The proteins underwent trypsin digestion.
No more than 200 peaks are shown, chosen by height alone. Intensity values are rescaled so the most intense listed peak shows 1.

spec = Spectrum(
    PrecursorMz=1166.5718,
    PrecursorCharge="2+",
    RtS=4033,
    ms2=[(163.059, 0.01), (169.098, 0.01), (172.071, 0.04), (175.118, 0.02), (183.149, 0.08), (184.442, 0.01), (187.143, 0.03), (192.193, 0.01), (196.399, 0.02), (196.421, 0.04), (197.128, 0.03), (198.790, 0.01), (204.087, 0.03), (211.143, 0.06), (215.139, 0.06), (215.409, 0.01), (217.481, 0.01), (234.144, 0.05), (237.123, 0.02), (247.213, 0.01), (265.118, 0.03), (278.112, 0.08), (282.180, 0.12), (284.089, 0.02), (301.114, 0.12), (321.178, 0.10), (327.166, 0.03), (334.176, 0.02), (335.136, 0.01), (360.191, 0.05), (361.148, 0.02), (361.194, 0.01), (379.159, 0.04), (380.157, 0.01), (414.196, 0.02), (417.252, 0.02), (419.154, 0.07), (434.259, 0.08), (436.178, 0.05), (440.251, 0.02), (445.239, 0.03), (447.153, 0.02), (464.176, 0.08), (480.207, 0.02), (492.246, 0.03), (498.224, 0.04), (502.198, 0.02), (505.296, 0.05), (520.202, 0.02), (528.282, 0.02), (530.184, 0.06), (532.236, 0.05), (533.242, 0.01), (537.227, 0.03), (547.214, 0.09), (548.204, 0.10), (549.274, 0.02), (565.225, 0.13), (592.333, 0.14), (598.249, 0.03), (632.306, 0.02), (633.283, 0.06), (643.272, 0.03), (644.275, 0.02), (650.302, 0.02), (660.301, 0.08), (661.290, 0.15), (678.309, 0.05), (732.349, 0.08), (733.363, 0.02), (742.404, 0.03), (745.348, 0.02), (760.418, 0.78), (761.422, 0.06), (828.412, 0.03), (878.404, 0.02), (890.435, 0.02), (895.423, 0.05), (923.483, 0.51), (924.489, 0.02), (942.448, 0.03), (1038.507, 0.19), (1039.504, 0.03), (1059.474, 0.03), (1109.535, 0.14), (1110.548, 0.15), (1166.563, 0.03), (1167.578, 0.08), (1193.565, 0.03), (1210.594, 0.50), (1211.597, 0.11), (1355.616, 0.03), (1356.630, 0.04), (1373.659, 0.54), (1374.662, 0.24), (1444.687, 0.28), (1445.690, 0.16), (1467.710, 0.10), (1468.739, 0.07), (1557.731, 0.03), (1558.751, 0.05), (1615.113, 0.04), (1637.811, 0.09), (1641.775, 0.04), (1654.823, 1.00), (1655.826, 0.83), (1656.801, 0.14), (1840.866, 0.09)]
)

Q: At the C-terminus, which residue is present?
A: Lysine (K).

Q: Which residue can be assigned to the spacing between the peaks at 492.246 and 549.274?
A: Delta = 57.028; match: glycine (G) (residue mass 57.021).

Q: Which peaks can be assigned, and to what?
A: int PA at 169.098, int NG at 172.071, int PL-CO at 183.149, a2 at 187.143, b2-H2O at 197.128, int PL at 211.143, b2 at 215.139, y2 at 234.144, int TY-CO at 237.123, int TY at 265.118, int YN at 278.112, int PLA at 282.180, int NGE at 301.114, y3 at 321.178, int PASA at 327.166, int YNG at 335.136, b3-H2O at 360.191, int TYN-H2O at 361.148, b3-H2O isotope at 361.194, int TYN at 379.159, y4 at 434.259, int PASAL at 440.251, int YNGE at 464.176, b4 at 492.246, y5 at 505.296, b5-NH3 at 532.236, b5-NH3 isotope at 533.242, b5 at 549.274, y6 at 592.333, b6-H2O at 660.301, b6-NH3 at 661.290, b6 at 678.309, y8-H2O at 742.404, y8 at 760.418, y8 isotope at 761.422, y9 at 923.483, y9 isotope at 924.489, b9-NH3 at 942.448, y10 at 1038.507, y10 isotope at 1039.504, y11 at 1109.535, prec 2+ at 1166.563, y12-NH3 at 1193.565, y12 at 1210.594, y12 isotope at 1211.597, y13-NH3 at 1356.630, y13 at 1373.659, y13 isotope at 1374.662, y14 at 1444.687, y14 isotope at 1445.690, y16-NH3 at 1637.811, y16 at 1654.823, y16 isotope at 1655.826, y18 at 1840.866

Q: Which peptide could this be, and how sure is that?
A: ITYNGEPLAYTADYPASALSSK (confidence 0.99)

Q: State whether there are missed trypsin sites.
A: It has none.

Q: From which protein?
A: Beta-hexosaminidase (SMACR_04610, A0A8S9A4X4), residues 46 to 67.